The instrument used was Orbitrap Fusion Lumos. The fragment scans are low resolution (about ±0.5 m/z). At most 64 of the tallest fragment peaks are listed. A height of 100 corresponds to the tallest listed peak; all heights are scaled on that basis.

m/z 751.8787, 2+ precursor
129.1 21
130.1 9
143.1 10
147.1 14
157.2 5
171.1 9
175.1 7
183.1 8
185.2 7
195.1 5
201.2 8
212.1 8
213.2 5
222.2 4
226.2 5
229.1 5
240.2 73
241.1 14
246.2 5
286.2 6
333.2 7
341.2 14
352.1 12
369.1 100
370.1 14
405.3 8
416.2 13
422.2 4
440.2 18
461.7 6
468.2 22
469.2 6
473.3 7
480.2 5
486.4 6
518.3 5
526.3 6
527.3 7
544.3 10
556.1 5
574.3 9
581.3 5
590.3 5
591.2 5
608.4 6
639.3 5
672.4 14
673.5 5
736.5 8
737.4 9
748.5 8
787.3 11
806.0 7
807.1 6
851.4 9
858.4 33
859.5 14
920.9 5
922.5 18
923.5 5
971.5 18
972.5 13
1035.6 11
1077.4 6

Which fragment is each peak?
147.1	y_1 +K
246.2	y_2 +V
333.2	y_3 +S
480.2	y_4 +M[Oxidation]
608.4	y_5 +Q
736.5	y_6 +K
851.4	y_7 +D
922.5	y_8 +A
1035.6	y_9 +I
518.3	y_9++
240.2	b_2 +[Gln->pyro-Glu]-QQ
369.1	b_3 +E
468.2	b_4 +V
581.3	b_5 +I
129.1	y_1-H2O
229.1	y_2-NH3
590.3	y_5-H2O
222.2	b_2-H2O
352.1	b_3-NH3
212.1	a_2
341.2	a_3
440.2	a_4
370.1	b_3 M+1
469.2	b_4 M+1
923.5	y_8 M+1

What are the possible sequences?
[Gln->pyro-Glu]-QQEVIADKQM[Oxidation]SVK [99%]